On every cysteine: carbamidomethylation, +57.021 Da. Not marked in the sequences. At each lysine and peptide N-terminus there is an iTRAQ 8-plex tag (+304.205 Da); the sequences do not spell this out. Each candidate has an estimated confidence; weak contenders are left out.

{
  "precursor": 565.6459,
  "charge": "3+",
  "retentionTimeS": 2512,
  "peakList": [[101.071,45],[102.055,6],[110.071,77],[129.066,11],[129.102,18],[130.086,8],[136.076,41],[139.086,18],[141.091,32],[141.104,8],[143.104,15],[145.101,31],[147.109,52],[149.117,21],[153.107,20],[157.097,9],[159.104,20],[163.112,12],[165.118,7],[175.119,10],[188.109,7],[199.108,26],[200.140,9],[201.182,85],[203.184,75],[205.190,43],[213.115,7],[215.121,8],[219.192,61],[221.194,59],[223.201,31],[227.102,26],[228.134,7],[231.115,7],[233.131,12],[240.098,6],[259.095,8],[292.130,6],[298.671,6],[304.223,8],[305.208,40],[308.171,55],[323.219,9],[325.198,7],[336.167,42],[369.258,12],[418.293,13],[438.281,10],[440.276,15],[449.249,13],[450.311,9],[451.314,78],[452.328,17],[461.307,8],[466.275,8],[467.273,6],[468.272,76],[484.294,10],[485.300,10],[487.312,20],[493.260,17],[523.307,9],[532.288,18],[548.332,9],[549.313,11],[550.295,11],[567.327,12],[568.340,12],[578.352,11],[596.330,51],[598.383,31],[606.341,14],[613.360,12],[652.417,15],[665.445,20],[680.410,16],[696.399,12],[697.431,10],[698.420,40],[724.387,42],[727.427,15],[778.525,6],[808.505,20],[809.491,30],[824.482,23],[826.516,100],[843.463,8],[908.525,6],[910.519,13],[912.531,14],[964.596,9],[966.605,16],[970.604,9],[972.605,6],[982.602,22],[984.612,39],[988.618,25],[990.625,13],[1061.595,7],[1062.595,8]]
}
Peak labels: y1 +K (451.314) | y2 +F (598.383) | y3 +E (727.427) | y4 +P (824.482) | b1 +Y (468.272) | b2 +Q (596.330) | b3 +Q (724.387) | a1 (440.276) | a2 (568.340) | a3 (696.399) | imm(Q) (101.071) | imm(E) (102.055) | imm(Y) (136.076) | intact tag (305.208)
Call: YQQFPEFK
Chance of being right: 0.99
Close rivals: n/a
Modifications: only the fixed ones
Precursor mass error: -7.7 ppm
Matched intensity: 22%
Measured neutral mass: 1693.916 Da

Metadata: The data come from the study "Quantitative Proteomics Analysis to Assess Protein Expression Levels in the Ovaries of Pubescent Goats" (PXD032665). This sample is of Capra hircus origin. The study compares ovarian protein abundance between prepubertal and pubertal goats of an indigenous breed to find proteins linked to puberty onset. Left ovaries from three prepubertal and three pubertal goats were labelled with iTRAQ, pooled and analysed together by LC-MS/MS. Conditions of this sample: strain: Anhui white goat; material: ovary; itraq mix: prepubertal and pubertal ovaries. The peptides result from digestion with trypsin. The spectra were recorded on Q Exactive HF.